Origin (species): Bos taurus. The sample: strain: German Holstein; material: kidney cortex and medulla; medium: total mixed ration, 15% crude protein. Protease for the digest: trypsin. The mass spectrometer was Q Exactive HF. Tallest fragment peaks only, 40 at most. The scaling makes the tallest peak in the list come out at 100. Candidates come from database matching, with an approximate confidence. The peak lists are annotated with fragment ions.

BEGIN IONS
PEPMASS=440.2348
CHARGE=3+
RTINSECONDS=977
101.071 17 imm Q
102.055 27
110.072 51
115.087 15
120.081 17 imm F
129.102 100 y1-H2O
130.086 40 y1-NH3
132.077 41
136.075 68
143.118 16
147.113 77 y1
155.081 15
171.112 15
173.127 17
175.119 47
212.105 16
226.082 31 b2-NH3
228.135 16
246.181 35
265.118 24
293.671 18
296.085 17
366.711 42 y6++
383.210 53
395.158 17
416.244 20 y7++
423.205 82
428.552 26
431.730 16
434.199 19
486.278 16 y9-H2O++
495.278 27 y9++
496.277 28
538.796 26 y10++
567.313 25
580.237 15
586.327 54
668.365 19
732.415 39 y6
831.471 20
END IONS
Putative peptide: NQSGTVFRPGQK - 90%
Modified residues: none; Elemental formula: C56H91N19O18; Calculated mass: 1317.6789 Da; Share of listed intensity explained: 36%; Bonds covered: 5 of 11; Observed mass: 1317.683 Da; Stretches of unproven order: N1-Q2, G4-T5, F7-Q11